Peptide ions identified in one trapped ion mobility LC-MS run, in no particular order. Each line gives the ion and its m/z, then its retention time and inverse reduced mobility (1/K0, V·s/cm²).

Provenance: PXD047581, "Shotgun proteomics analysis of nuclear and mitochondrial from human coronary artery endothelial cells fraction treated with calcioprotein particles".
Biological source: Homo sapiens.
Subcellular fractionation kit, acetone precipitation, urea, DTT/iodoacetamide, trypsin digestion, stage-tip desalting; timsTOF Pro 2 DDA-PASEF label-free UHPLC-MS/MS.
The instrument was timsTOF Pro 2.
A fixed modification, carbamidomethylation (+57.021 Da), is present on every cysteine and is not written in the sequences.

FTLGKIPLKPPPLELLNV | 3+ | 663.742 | 51.1 min | 0.851
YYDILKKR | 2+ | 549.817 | 12.3 min | 0.883
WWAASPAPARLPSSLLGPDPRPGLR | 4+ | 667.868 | 41.8 min | 0.965
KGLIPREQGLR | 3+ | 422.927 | 11.7 min | 0.791
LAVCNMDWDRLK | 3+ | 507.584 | 30.3 min | 0.778
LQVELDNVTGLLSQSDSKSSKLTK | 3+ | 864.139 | 38.0 min | 1.036
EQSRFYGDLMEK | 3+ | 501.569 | 20.8 min | 0.795
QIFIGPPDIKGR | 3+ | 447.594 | 27.7 min | 0.757
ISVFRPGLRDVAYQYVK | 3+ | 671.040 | 31.5 min | 0.936
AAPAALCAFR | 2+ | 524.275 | 23.4 min | 0.856
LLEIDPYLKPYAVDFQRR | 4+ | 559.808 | 41.8 min | 0.853
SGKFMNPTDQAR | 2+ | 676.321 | 10.7 min | 0.947
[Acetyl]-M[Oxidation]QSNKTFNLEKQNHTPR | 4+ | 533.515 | 10.9 min | 0.809
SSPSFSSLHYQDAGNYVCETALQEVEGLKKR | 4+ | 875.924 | 41.8 min | 1.023
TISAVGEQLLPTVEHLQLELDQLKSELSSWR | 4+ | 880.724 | 53.5 min | 1.077
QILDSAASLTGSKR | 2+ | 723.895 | 20.4 min | 1.063
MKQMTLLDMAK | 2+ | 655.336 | 26.7 min | 0.979
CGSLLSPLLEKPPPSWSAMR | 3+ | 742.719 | 44.0 min | 0.916
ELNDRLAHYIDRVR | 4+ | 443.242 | 22.7 min | 0.757
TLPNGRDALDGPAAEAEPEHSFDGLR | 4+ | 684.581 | 29.4 min | 0.974
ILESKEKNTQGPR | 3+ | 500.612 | 7.5 min | 0.812
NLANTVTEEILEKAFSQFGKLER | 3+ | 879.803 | 51.7 min | 1.099
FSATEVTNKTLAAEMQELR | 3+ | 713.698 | 38.3 min | 0.998
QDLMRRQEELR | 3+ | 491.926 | 10.6 min | 0.790
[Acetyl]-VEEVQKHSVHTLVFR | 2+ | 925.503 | 26.9 min | 1.175
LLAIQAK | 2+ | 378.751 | 16.7 min | 0.745
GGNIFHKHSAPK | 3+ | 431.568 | 7.2 min | 0.764
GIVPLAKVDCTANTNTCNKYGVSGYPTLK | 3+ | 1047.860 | 31.8 min | 1.108
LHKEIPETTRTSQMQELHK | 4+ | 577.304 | 10.9 min | 0.837
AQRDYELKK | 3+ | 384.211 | 7.4 min | 0.681
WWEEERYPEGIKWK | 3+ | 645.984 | 30.3 min | 0.869
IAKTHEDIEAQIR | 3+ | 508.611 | 11.3 min | 0.870
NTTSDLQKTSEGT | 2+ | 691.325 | 9.5 min | 0.949
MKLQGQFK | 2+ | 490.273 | 10.9 min | 0.839
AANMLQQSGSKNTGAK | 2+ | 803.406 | 8.3 min | 1.066
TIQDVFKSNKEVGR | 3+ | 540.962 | 16.5 min | 0.869
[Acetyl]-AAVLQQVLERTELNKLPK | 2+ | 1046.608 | 50.9 min | 1.258
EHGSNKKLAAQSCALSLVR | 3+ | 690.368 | 15.3 min | 0.907
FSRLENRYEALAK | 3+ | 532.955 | 15.2 min | 0.820
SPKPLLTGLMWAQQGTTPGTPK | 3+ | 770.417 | 39.0 min | 1.039
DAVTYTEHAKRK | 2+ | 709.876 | 7.3 min | 0.973
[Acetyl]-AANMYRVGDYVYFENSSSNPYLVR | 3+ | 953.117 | 46.3 min | 1.131
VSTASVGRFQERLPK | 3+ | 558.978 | 17.3 min | 0.865
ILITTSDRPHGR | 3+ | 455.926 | 10.2 min | 0.808
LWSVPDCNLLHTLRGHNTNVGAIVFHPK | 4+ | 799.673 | 41.1 min | 1.024
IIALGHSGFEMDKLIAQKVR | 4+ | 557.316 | 34.8 min | 0.841
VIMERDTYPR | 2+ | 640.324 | 12.3 min | 0.951
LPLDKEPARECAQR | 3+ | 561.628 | 10.2 min | 0.859
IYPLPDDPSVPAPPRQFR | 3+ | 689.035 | 35.6 min | 0.878
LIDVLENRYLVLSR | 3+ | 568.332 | 41.9 min | 0.823
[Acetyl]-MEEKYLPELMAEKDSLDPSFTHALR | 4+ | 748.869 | 45.5 min | 0.962
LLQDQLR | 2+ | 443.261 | 16.0 min | 0.795
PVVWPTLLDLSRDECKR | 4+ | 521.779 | 41.3 min | 0.804
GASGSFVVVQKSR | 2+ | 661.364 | 12.4 min | 0.998
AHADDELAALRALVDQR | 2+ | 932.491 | 39.4 min | 1.172
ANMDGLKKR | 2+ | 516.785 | 7.2 min | 0.867
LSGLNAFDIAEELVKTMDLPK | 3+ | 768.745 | 53.6 min | 1.002
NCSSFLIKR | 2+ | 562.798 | 13.5 min | 0.924